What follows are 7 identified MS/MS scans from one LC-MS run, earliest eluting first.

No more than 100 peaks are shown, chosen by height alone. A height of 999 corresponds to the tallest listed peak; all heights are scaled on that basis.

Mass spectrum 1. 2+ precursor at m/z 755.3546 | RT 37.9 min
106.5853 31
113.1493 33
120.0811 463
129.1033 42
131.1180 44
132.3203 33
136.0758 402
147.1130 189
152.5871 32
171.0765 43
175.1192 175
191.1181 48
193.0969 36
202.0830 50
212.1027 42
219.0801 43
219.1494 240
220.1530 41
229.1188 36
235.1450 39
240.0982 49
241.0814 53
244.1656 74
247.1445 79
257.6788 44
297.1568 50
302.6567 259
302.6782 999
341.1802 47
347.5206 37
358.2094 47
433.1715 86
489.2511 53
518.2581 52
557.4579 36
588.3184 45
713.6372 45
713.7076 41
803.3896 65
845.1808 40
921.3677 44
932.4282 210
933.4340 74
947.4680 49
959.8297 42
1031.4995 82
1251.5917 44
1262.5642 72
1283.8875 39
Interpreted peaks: [(147.11, "y1"), (244.17, "y2"), (358.21, "y3"), (489.25, "y4"), (588.32, "y5"), (1262.56, "y12"), (247.14, "b2"), (129.10, "y1-H2O"), (341.18, "y3-NH3"), (219.15, "a2"), (120.08, "imm(F)"), (220.15, "a2 isotope")]
Proposed sequence: VFDSNSDGVVMNPK via the M+1 peak
Conf.: 85%
Lower-ranked matches: none
Modified residues: none
Elemental formula: C64H101N17O23S

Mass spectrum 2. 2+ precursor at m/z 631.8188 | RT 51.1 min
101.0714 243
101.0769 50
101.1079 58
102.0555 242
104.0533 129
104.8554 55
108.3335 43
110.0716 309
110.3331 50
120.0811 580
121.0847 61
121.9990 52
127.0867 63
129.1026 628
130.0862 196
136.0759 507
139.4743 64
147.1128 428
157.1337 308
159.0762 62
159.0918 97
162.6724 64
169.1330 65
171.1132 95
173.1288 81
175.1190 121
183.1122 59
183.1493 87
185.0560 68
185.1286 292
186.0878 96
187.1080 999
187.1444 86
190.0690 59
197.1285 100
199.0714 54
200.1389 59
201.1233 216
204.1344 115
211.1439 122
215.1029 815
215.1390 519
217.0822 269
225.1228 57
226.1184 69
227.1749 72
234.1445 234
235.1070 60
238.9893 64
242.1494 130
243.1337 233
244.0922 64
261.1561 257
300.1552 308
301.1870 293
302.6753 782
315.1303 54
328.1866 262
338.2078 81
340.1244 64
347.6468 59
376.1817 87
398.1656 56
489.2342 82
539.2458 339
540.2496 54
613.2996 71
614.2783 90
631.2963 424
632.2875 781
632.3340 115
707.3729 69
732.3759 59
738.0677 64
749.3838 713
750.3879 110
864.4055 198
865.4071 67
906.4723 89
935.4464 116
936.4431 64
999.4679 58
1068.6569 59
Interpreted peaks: [(147.11, "y1"), (261.16, "y2"), (376.18, "y3"), (539.25, "y4"), (749.38, "y6"), (864.41, "y7"), (935.45, "y8"), (215.10, "b2"), (328.19, "b3"), (129.10, "y1-H2O"), (130.09, "y1-NH3"), (187.11, "a2"), (300.16, "int LAD"), (489.23, "int DPIY"), (101.11, "imm(K)"), (136.08, "imm(Y)"), (540.25, "y4 isotope"), (750.39, "y6 isotope"), (865.41, "y7 isotope"), (936.44, "y8 isotope")]
Proposed sequence: DVLADPIYN[+0.9840]NK
Conf.: 90%
Lower-ranked matches: DVLADPIYNN[+0.9840]K (prob. 10%)
The peaks do not settle the modification site.
Modified residues: deamidation on N9
Elemental formula: C56H87N13O20
Mass error: +3.2 ppm

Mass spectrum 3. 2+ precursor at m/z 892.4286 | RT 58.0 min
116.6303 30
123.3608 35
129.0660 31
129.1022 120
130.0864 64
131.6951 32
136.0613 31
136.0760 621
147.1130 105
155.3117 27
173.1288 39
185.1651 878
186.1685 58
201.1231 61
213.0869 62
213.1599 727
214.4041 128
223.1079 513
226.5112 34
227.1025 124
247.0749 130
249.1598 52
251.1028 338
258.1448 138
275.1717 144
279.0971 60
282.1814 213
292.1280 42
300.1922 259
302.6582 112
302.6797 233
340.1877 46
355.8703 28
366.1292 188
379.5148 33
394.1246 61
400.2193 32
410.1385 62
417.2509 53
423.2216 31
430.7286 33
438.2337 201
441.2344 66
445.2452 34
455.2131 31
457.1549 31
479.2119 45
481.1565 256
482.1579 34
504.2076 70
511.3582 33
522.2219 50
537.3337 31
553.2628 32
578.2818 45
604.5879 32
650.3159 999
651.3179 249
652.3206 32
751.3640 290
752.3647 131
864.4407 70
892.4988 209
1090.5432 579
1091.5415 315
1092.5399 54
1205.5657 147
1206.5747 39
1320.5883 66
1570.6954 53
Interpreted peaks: [(147.11, "y1"), (275.17, "y2"), (438.23, "y3"), (553.26, "y4"), (650.32, "y5"), (751.36, "y6"), (864.44, "y7"), (1090.54, "y9"), (1205.57, "y10"), (1320.59, "y11"), (1570.70, "y13"), (213.16, "b2"), (300.19, "b3"), (578.28, "b5"), (129.10, "y1-H2O"), (130.09, "y1-NH3"), (258.14, "y2-NH3"), (282.18, "b3-H2O"), (445.25, "b4-H2O"), (185.17, "a2"), (173.13, "int LS-CO"), (201.12, "int LS"), (213.09, "int DP"), (223.11, "int SY-CO"), (227.10, "int PE"), (251.10, "int SY"), (279.10, "int YD"), (292.13, "int YQ"), (340.19, "int PEL"), (366.13, "int SYD"), (394.12, "int YDD"), (441.23, "int PELT"), (455.21, "int DPEL"), (457.15, "int DDPE"), (479.21, "int LSYD"), (481.16, "int SYDD"), (504.21, "int PDYQ"), (136.08, "imm(Y)"), (186.17, "a2 isotope"), (482.16, "int SYDD isotope"), (651.32, "y5 isotope"), (652.32, "y5 2nd isotope"), (752.36, "y6 isotope"), (1091.54, "y9 isotope"), (1092.54, "y9 2nd isotope"), (1206.57, "y10 isotope")]
Proposed sequence: VLSYDDPELTPDYQK via the M+1 peak
Conf.: 99%
Lower-ranked matches: none
Modified residues: none
Elemental formula: C80H119N17O29

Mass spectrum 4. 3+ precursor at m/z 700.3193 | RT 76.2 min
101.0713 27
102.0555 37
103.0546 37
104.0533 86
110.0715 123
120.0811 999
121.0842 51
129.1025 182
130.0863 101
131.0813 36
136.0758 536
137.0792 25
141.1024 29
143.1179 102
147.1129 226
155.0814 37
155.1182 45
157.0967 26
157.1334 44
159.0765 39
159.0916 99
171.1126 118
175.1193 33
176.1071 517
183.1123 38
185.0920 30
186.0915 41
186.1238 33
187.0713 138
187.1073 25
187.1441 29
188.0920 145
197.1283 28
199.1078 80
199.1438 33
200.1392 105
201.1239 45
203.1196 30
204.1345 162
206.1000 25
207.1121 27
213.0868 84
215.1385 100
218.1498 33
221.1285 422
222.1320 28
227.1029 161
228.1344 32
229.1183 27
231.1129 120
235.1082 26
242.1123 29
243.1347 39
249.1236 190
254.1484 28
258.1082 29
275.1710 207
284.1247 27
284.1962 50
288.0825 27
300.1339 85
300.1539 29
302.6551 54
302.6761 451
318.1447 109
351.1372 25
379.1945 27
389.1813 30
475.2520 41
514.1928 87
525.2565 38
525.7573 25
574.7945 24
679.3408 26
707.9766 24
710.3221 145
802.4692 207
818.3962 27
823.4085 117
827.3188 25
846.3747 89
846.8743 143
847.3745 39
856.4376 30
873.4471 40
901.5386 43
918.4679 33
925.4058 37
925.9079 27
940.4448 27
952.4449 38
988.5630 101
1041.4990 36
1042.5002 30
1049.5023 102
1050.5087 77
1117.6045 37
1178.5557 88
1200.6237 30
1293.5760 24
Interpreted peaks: [(147.11, "y1"), (204.13, "y2"), (275.17, "y3"), (475.25, "y5"), (679.34, "y7"), (940.44, "y9"), (1041.50, "y10"), (1178.56, "y11"), (1293.58, "y12"), (846.37, "y15++"), (925.41, "y17++"), (249.12, "b2"), (129.10, "y1-H2O"), (130.09, "y1-NH3"), (186.12, "y2-H2O"), (187.11, "y2-NH3"), (302.66, "y6-H2O++"), (231.11, "b2-H2O"), (318.14, "b3-H2O"), (389.18, "b4-H2O"), (221.13, "a2"), (258.11, "int EAG"), (284.12, "int APD"), (514.19, "int PDWD"), (102.06, "imm(E)"), (110.07, "imm(H)"), (120.08, "imm(F)"), (159.09, "imm(W)"), (121.08, "imm(F) isotope"), (222.13, "a2 isotope"), (846.87, "y15++ isotope"), (847.37, "y15++ 2nd isotope"), (925.91, "y17++ isotope"), (1042.50, "y10 isotope")]
Proposed sequence: FTSAPDWDHTNFGFAEAGK via the M+1 peak
Conf.: 99%
Lower-ranked matches: none
Modified residues: none
Elemental formula: C96H128N24O30

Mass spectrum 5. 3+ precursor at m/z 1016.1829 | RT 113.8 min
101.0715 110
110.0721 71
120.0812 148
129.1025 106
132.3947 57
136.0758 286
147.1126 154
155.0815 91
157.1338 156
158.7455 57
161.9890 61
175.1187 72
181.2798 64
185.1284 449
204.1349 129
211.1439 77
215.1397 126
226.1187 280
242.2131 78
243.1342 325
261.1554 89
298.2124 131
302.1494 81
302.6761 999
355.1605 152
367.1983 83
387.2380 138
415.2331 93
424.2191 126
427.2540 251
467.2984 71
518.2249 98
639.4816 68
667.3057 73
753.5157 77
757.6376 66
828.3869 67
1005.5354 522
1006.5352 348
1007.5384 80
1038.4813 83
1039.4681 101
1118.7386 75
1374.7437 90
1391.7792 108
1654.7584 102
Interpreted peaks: [(147.11, "y1"), (204.13, "y2"), (261.16, "y3"), (424.22, "y4"), (667.31, "y6"), (1038.48, "y9"), (1654.76, "y14"), (211.14, "b2"), (415.23, "b4"), (1391.78, "b14"), (129.10, "y1-H2O"), (387.24, "a4"), (302.15, "int PGF"), (355.16, "int PQE"), (518.22, "int PQEY"), (101.07, "imm(Q)"), (110.07, "imm(H)"), (120.08, "imm(F)"), (136.08, "imm(Y)")]
Proposed sequence: LPGFPIVLHGSSSVPQEYVEEINEYGGK via the M+1 peak
Conf.: 90%
Lower-ranked matches: none
Modified residues: none
Elemental formula: C139H209N33O44

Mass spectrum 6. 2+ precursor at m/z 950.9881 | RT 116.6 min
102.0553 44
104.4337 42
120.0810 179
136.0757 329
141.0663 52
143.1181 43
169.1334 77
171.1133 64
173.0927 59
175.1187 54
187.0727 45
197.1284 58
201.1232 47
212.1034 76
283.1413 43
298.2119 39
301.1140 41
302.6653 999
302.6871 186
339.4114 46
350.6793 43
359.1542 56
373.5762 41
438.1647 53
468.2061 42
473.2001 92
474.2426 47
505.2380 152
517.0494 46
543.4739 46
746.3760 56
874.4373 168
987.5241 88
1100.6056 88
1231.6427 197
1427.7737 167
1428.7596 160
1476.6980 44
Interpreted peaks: [(175.12, "y1"), (505.24, "y4"), (746.38, "y6"), (874.44, "y7"), (987.52, "y8"), (1100.61, "y9"), (1231.64, "y10"), (1427.77, "y12"), (173.09, "b2"), (359.15, "b4"), (473.20, "b5"), (212.10, "b3-H2O"), (301.11, "int GEN"), (102.06, "imm(E)")]
Proposed sequence: ATGENPVMLLQQLSNER via the M+1 peak
Conf.: 99%
Lower-ranked matches: none
Modified residues: none
Elemental formula: C79H134N24O28S

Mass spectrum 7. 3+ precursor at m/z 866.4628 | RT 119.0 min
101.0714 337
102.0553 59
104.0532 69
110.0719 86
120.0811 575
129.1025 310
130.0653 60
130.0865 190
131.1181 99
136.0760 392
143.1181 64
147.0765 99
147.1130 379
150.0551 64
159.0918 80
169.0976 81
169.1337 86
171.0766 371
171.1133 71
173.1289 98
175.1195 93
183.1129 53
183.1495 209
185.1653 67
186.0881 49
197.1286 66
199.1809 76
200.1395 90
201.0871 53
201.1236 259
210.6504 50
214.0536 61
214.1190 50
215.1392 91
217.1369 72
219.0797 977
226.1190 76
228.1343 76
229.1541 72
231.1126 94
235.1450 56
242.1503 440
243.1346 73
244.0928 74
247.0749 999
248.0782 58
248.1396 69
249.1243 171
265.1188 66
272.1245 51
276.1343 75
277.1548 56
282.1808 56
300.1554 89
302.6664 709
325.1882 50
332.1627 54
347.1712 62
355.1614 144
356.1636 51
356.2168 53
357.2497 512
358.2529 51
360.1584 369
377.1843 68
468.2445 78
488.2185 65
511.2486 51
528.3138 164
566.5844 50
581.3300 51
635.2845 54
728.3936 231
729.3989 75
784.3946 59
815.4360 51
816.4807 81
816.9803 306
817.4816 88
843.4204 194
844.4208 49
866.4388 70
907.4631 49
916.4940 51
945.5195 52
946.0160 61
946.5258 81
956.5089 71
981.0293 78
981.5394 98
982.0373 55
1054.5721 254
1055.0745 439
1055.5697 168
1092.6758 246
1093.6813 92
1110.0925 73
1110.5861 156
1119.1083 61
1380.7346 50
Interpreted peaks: [(147.11, "y1"), (357.25, "y3"), (528.31, "y5"), (728.39, "y7"), (843.42, "y8"), (956.51, "y9"), (816.48, "y15++"), (945.52, "y17++"), (981.03, "y18++"), (1054.57, "y19++"), (247.07, "b2"), (360.16, "b3"), (488.22, "b4"), (635.28, "b5"), (129.10, "y1-H2O"), (130.09, "y1-NH3"), (1110.09, "y20-NH3++"), (219.08, "a2"), (332.16, "a3"), (300.16, "int LDA"), (325.19, "int NPL"), (347.17, "int QFA"), (101.07, "imm(Q)"), (102.06, "imm(E)"), (104.05, "imm(M)"), (120.08, "imm(F)"), (248.08, "b2 isotope"), (358.25, "y3 isotope"), (729.40, "y7 isotope"), (816.98, "y15++ isotope"), (817.48, "y15++ 2nd isotope"), (844.42, "y8 isotope"), (946.02, "y17++ isotope"), (946.53, "y17++ 2nd isotope"), (981.54, "y18++ isotope"), (982.04, "y18++ 2nd isotope"), (1055.07, "y19++ isotope"), (1055.57, "y19++ 2nd isotope"), (1110.59, "y20-NH3++ isotope")]
Proposed sequence: DMLQFAEEPRPIVILDAEGNPLK via the M+2 peak
Conf.: 99%
Lower-ranked matches: none
Modified residues: none
Elemental formula: C116H187N29O36S

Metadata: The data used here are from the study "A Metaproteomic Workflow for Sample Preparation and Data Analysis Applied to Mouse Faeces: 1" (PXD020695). Methodological study of metaproteomics on mouse faeces, assessing sample preparation (with or without low speed centrifugation to remove debris) and data analysis strategies such as metagenome-derived versus single-organism databases and one- versus two-step searches. Metaproteome results are compared with metagenome taxonomy and function. Recorded for this sample: organism: mouse gut metagenome; material: faeces. The enzyme used for digestion was trypsin. Acquisition: HCD on Q Exactive HF.